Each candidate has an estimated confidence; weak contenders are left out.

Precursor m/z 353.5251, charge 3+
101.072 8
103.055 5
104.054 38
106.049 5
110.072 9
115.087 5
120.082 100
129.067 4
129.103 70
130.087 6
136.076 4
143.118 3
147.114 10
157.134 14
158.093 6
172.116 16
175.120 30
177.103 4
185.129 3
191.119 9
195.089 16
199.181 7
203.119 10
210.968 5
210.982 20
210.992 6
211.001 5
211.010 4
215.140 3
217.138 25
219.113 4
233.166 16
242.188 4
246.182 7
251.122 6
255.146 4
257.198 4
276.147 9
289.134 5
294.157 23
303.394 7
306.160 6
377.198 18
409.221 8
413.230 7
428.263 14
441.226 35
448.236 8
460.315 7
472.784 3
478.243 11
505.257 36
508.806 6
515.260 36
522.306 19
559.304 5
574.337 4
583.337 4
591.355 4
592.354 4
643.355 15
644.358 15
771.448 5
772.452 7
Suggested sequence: HGVFIGAAMR
Conf.: 0.99
Monoisotopic mass: 1057.5491 Da | Share of listed intensity explained: 44% | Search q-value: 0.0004 | Measured neutral mass: 1057.553 Da
Labelled peaks: 101.07 is int. GA-28; 104.05 is imm. M; 110.07 is imm. H; 120.08 is imm. F; 129.07 is int. GA; 158.09 is y1-17; 175.12 is y1; 195.09 is b2; 276.15 is b3-18; 289.13 is y2-17; 294.16 is b3; 306.16 is y2; 377.20 is y3; 413.23 is a4; 441.23 is b4; 448.24 is y4; 505.26 is y5

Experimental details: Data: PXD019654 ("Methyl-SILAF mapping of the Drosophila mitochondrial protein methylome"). Taxonomy: Drosophila melanogaster. The peptides result from digestion with trypsin. The method of fragmentation was HCD.